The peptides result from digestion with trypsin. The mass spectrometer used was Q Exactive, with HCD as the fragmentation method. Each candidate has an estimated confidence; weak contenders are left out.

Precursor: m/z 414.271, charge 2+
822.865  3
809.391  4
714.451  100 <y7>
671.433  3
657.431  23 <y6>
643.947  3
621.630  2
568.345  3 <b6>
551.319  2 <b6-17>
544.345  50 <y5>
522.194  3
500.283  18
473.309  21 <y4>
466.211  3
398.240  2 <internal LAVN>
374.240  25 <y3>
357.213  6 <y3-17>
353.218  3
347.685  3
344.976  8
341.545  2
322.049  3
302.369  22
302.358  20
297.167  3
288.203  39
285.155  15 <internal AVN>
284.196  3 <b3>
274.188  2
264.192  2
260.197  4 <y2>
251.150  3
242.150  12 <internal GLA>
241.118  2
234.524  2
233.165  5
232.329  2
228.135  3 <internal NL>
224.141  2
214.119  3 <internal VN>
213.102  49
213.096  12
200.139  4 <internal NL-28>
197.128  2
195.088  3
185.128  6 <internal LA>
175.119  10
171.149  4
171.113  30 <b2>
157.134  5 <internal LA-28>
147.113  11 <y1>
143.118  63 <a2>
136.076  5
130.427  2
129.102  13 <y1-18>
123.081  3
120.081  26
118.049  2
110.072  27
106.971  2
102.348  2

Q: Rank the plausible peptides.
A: IGLAVNLK, 99%